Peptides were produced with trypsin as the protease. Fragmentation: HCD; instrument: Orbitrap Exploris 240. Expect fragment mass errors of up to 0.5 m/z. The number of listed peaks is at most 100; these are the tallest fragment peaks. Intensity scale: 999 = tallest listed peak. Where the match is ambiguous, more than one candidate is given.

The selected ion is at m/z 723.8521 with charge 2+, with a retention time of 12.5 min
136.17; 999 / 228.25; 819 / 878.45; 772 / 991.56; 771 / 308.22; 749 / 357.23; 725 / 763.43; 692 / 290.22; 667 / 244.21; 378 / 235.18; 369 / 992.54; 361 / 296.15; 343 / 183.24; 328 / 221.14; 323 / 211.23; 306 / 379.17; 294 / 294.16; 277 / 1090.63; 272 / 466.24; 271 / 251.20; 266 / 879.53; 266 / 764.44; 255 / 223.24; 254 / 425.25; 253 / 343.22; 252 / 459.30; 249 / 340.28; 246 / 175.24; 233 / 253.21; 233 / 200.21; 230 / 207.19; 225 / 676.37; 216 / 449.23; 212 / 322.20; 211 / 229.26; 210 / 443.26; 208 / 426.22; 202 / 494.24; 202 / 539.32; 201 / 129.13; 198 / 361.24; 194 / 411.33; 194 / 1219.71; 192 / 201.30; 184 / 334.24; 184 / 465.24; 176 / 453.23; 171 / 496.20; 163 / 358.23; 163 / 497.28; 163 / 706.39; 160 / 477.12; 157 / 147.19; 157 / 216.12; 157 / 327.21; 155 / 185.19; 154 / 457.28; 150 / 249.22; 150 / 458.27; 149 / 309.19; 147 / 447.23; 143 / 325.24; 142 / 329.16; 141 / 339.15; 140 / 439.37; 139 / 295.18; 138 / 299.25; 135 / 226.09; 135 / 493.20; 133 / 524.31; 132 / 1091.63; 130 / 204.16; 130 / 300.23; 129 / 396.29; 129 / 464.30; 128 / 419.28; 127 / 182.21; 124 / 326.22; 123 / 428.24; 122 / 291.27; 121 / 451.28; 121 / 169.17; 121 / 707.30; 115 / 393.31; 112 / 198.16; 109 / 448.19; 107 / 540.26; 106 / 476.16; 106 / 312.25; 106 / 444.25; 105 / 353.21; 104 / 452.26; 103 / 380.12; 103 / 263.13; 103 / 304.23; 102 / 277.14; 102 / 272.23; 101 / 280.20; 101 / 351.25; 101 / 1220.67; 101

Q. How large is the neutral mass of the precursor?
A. 1445.690 Da = 2 × (m/z − 1.00728).

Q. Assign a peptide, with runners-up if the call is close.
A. {"LNEVIDSHSNYR": "99%"}

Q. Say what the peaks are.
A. 136.17 -> Imm-Y, 175.24 -> y(1), 200.21 -> a(2), 211.23 -> b(2)-NH3, 228.25 -> b(2), 339.15 -> b(3)-H2O, 340.28 -> b(3)-NH3, 357.23 -> b(3), 358.23 -> b(3) M+1, 439.37 -> b(4)-NH3, 452.26 -> y(3), 539.32 -> y(4), 676.37 -> y(5), 763.43 -> y(6), 764.44 -> y(6) M+1, 878.45 -> y(7), 879.53 -> y(7) M+1, 991.56 -> y(8), 992.54 -> y(8) M+1, 1090.63 -> y(9), 1219.71 -> y(10), 1220.67 -> y(10) M+1

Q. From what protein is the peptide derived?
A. Acyl-CoA dehydrogenase family member 9, mitochondrial-like (LOC102654465, A0A7M7L0P2), residues 25 to 36.

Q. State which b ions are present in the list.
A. b2 and b3.

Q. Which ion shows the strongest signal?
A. The signal at m/z 136.17 is annotated Imm-Y: the immonium ion of tyrosine.

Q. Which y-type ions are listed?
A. y1, y3, y4, y5, y6, y7, y8, y9 and y10.